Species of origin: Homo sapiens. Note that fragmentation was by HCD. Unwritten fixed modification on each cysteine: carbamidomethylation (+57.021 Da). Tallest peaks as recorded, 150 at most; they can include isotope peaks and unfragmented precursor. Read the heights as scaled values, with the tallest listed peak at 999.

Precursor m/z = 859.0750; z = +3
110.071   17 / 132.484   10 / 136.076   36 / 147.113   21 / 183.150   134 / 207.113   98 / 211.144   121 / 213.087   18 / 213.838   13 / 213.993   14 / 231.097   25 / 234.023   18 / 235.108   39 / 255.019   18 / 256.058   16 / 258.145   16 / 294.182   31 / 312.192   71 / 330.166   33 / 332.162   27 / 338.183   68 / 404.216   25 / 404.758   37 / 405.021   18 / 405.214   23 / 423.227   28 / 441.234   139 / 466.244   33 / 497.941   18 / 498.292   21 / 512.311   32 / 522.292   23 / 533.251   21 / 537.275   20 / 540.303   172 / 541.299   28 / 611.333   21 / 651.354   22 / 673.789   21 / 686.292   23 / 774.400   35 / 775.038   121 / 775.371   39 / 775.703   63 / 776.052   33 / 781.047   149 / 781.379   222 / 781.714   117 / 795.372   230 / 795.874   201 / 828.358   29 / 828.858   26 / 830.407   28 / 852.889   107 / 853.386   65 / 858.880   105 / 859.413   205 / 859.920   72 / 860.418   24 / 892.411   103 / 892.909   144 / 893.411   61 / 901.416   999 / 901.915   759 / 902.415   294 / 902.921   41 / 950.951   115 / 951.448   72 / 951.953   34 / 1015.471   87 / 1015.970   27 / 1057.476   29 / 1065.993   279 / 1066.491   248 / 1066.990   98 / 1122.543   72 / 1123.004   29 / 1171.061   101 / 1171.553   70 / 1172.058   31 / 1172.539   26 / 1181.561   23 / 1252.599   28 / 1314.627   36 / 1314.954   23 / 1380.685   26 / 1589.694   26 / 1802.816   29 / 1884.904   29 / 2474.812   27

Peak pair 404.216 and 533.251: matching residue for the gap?
The separation is 129.035, consistent with glutamate (E) at residue mass 129.043.

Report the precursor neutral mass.
The m/z less the proton mass (1.00728), all multiplied by 3, is 2574.203 Da.

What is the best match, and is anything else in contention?
AYPLTEVPN[Deamidated]GSNEDRGEVLEQEK
Confidence: 0.98

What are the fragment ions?
901.42 = y16++ | 901.92 = y16++ isotope | 902.42 = y16++ 2nd isotope | 1065.99 = y19++ | 1066.49 = y19++ isotope | 795.37 = y14++ | 781.38 = y21+++ isotope | 795.87 = y14++ isotope | 540.30 = int PLTEV | 781.05 = y21+++ | 892.91 = y16-NH3++ | 441.23 = int PLTE | 183.15 = int PL-CO | 211.14 = int PL | 781.71 = y21+++ 2nd isotope | 950.95 = y17++ | 852.89 = y15++ | 892.41 = y16-H2O++ | 1171.06 = y21++ | 1066.99 = y19++ 2nd isotope | 207.11 = a2 | 1015.47 = y18++ | 951.45 = y17++ isotope | 1122.54 = y20++ | 312.19 = int PLT | 1171.55 = y21++ isotope | 853.39 = y15++ isotope | 893.41 = y16-NH3++ isotope | 902.92 = y16++ 3rd isotope | 235.11 = b2 | 1314.63 = y11-NH3 | 136.08 = immonium Y | 774.40 = b7 | 951.95 = y17++ 2nd isotope | 466.24 = y8++ | 330.17 = int TEV | 294.18 = int PLT-H2O | 1172.06 = y21++ 2nd isotope | 1057.48 = y19-NH3++ | 1252.60 = y22++ | 332.16 = b3 | 1015.97 = y18++ isotope | 404.22 = y3 | 231.10 = int TE | 533.25 = y4 | 147.11 = y1 | 213.09 = int PN[Deamidated] | 258.15 = y2-H2O